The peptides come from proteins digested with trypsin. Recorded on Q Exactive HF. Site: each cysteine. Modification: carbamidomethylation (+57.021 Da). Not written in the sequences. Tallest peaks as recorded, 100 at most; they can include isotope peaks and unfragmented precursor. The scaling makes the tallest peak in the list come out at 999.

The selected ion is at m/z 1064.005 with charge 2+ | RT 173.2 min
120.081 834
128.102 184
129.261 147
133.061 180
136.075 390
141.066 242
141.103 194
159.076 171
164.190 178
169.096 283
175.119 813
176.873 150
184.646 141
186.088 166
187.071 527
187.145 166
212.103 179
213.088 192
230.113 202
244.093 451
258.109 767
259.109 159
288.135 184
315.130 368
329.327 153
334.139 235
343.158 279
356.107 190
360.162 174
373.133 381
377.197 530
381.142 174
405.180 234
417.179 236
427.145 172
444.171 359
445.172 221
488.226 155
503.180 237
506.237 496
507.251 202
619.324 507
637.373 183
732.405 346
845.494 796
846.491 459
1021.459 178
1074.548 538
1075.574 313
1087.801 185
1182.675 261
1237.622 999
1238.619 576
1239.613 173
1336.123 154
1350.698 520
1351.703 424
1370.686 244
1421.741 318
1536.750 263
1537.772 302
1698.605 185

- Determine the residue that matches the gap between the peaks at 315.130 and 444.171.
  Gap: 129.041 | Match: glutamate (E) | Residue mass: 129.043

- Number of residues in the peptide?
  Peptide length = 18 residues.

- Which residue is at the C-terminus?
  Arginine, R.

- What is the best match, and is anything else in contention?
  {"ADQEFDALYNDLLLEMAR": "near certain"}

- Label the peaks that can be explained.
  175.119 y1, 377.197 y3, 506.237 y4, 619.324 y5, 732.405 y6, 845.494 y7, 1074.548 y9, 1237.622 y10, 1350.698 y11, 1421.741 y12, 1536.750 y13, 187.071 b2, 315.130 b3, 444.171 b4, 360.162 y3-NH3, 488.226 y4-H2O, 427.145 b4-NH3, 159.076 a2, 230.113 internal QE-CO, 244.093 internal DQ, 258.109 internal QE, 334.139 internal FDA, 343.158 internal NDL, 373.133 internal DQE, 120.081 immonium F, 136.075 immonium Y, 445.172 b4 M+1, 846.491 y7 M+1, 1238.619 y10 M+1, 1239.613 y10 M+2, 1351.703 y11 M+1

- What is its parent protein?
  Polyphosphate kinase (ppk, B4EY92, Proteus mirabilis), residues 90 to 107.

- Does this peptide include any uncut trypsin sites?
  No site was missed.

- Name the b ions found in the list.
  b2, b3 and b4.

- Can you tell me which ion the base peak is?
  Identity of m/z 1237.622: y10 - the last 10 residues (YNDLLLEMAR), charge 1+.